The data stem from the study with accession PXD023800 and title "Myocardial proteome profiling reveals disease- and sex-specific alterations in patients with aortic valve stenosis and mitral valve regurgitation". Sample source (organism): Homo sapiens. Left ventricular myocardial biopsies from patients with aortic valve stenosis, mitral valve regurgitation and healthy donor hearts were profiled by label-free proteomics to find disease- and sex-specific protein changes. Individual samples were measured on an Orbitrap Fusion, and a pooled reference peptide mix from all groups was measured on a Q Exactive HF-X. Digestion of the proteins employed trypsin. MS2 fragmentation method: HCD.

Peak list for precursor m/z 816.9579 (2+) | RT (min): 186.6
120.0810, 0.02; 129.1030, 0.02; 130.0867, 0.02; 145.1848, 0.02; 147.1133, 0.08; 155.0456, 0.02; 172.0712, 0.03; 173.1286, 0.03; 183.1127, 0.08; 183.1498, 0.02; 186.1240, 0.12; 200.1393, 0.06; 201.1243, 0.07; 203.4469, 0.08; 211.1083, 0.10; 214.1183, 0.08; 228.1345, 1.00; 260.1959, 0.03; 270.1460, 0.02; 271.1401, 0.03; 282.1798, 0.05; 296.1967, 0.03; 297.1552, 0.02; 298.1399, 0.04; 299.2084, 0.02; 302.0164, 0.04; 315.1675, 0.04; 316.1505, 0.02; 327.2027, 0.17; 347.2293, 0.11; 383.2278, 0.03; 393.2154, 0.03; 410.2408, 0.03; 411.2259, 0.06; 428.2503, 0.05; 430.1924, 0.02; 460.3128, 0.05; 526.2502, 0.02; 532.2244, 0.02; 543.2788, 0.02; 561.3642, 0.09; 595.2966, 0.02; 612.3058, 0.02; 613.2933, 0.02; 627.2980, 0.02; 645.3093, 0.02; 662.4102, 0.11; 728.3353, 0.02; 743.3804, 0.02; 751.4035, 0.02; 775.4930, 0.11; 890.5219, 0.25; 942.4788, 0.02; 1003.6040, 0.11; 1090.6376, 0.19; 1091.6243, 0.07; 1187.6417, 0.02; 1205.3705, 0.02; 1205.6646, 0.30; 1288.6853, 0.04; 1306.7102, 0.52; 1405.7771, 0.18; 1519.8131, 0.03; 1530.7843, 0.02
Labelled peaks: 129.1030 y1-H2O; 130.0867 y1-NH3; 147.1133 y1; 173.1286 int VT-CO; 183.1127 int VT-H2O; 186.1240 int NV-CO; 200.1393 a2; 201.1243 int VT; 211.1083 b2-NH3; 214.1183 int NV; 228.1345 b2; 260.1959 y2; 297.1552 int NVT-H2O; 298.1399 int VTD-H2O; 299.2084 a3; 315.1675 int NVT; 316.1505 int VTD; 327.2027 b3; 347.2293 y3; 410.2408 b4-H2O; 411.2259 b4-NH3; 428.2503 b4; 430.1924 int NVTD; 460.3128 y4; 526.2502 b5-NH3; 543.2788 b5; 561.3642 y5; 662.4102 y6; 751.4035 y14-H2O++; 775.4930 y7; 890.5219 y8; 1003.6040 y9; 1090.6376 y10; 1205.6646 y11; 1306.7102 y12; 1405.7771 y13; 1519.8131 y14
Rank 1: INVTDSLDLTTLSIK, probability 99%
Molecular formula: C71H125N17O26
Theoretical neutral mass: 1631.8982 Da
Precursor error: +1.9 ppm
Bond coverage: 14 of 14
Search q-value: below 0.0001
Residues the ladder does not order: none